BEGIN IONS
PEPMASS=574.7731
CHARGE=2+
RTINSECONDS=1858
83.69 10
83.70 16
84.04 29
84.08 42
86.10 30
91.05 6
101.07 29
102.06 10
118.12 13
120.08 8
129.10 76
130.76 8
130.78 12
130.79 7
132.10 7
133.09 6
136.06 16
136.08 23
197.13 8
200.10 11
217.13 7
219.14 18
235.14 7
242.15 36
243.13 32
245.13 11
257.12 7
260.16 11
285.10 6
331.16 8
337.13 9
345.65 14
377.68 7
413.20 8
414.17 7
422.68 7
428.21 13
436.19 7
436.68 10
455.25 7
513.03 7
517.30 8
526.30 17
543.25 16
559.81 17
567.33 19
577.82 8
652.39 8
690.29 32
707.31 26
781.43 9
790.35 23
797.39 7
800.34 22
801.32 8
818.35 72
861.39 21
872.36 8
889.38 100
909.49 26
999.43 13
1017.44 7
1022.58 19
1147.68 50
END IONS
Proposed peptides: {"QREEM[Oxidation]QAQL": "near certain, 99%"}
Precursor error: +2.2 ppm
Intensity explained: 48%
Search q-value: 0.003
Source protein: SUN domain-containing protein 2 (SUN2, Q9UH99)
Protein positions: 477-485
Order not fixed by the main ion series: Q1-E4
Marked peaks:
- y1 +L, 132.10
- y2 +Q, 260.16
- b4, 543.25
- b5 +M[Oxidation], 690.29
- b5^2+, 345.65
- b6 +Q, 818.35
- b7 +A, 889.38
- b8 +Q, 1017.44
- y2-H2O, 242.15
- y2-NH3, 243.13
- b5-NH3^2+, 337.13
- b6-H2O, 800.34
- b6-NH3, 801.32
- b7-NH3, 872.36
- b7-H2O^2+, 436.19
- b7-NH3^2+, 436.68
- b8-H2O, 999.43
- a1, 101.07
- a6, 790.35
- a7, 861.39
- immonium E-H2O, 84.04
- immonium L/I, 86.10
- immonium E, 102.06

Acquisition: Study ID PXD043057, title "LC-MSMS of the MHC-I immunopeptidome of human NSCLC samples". Derived from Homo sapiens. Sample conditions: material: lung tumor tissue; clinical group: non-small cell lung carcinoma; extract: MHC class I immunoprecipitation (W6/32), eluted peptides. Undigested sample; no protease applied. Measurements were performed with orbitrap as the instrument.